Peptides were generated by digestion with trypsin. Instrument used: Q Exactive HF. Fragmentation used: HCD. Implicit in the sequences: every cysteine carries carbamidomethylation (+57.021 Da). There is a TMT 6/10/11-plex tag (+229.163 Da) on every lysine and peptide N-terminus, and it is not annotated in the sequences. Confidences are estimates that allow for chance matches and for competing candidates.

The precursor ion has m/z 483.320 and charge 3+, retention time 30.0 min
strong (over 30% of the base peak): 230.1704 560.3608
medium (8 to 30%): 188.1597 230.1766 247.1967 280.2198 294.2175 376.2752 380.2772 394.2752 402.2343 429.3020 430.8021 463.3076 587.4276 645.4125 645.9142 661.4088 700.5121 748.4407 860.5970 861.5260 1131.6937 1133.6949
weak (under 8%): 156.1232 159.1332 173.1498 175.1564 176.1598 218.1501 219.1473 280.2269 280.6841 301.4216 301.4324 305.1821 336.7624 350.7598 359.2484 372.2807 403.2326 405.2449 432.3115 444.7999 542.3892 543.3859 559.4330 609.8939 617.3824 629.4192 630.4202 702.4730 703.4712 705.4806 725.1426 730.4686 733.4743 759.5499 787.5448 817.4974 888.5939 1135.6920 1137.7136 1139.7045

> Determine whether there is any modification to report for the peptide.
No, none to report.

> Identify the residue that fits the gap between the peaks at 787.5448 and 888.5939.
The gap comes to 101.0491. The residue that fits is threonine (T), residue mass 101.0477.

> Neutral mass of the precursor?
Subtract 1.00728 from the m/z and multiply the result by 3: 1446.938 Da.

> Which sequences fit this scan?
1. KLSTPSK (0.99)

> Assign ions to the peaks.
230.1704 cleaved tag
560.3608 y3
376.2752 y1
463.3076 y2
748.4407 y5
394.2752 b3++
661.4088 y4
587.4276 b1
294.2175 b1++
861.5260 y6
860.5970 a4
700.5121 b2
350.7598 b2++
787.5448 b3
444.7999 b4++
888.5939 b4
759.5499 a3
280.6841 y3++
559.4330 a1
359.2484 y1-NH3